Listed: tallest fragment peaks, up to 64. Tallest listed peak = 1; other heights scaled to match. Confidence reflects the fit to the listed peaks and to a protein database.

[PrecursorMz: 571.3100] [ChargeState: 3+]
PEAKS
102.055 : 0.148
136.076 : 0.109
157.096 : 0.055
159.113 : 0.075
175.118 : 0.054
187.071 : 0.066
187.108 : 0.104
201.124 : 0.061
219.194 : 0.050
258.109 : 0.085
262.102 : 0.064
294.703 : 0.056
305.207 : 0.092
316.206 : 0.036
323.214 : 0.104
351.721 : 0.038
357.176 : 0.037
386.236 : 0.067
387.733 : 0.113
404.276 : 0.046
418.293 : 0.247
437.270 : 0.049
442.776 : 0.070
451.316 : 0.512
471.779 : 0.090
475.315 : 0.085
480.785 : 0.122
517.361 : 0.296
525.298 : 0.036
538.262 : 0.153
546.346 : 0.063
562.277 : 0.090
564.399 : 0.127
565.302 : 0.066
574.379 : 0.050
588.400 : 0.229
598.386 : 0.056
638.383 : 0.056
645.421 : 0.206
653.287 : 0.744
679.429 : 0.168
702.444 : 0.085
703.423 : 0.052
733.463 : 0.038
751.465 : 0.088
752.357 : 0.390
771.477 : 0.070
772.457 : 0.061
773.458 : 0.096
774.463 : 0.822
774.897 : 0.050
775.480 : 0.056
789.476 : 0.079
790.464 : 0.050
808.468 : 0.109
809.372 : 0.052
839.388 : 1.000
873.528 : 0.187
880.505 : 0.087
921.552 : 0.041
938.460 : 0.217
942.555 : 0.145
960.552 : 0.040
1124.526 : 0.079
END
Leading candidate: (itraq8)-IVAGEVSVDSFER
Chance of being right: 0.99
PTMs: an iTRAQ 8-plex tag on the N-terminus | Formula: C68[13C]7H122N19[15N]O25 | Precursor mass error: -0.8 ppm | Matched intensity: 61% | Backbone bonds with an ion: 10 of 12 | From protein: Ribosomal protein (PTTT1_LOCUS50296, A0A8J9TYM9) | Neutral mass: 1710.908 Da
Annotated peaks:
175.118 y1
538.262 y4
653.287 y5
752.357 y6
839.388 y7
938.460 y8
1124.526 y10
418.293 b1
517.361 b2
588.400 b3
645.421 b4
774.463 b5
873.528 b6
960.552 b7
942.555 b7-H2O
565.302 precursor-H2O^3
159.113 int(VS-CO)
187.071 int(GE)
187.108 int(VS)
258.109 int(AGE)
357.176 int(VAGE)
102.055 imm(E)

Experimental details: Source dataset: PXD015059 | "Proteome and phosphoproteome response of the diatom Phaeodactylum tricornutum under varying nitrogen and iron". Sample origin: Phaeodactylum tricornutum. The diatom Phaeodactylum tricornutum was grown under varying iron levels over a diel cycle, or under short-term nitrogen changes with different nitrogen sources. The proteome and phosphoproteome were profiled with iTRAQ labelling to find phosphorylation changes tied to nutrient status. The proteins were cleaved with trypsin. Measurements were performed with LTQ Orbitrap Velos as the instrument.